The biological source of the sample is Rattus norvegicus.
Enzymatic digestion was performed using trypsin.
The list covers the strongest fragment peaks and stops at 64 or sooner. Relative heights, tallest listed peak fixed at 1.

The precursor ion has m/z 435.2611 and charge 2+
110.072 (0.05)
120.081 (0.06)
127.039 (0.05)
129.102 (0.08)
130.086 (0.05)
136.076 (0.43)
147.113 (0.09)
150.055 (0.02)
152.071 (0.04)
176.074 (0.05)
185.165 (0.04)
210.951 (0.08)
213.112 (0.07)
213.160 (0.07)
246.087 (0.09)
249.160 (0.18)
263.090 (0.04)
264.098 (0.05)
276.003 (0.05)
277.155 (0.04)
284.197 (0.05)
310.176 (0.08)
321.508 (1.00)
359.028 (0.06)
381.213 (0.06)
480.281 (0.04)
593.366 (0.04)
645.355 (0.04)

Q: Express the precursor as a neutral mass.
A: 868.508 Da = 2 × (m/z − 1.00728).

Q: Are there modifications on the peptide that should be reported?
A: Modifications to report: none.

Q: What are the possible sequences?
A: LYLVAYK [very high, 99%]

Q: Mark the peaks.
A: 129.10 [y1-H2O], 130.09 [y1-NH3], 136.08 [imm. Y], 147.11 [y1], 249.16 [a2], 277.16 [b2], 284.20 [int LVA], 310.18 [y2], 381.21 [y3], 480.28 [y4], 593.37 [y5]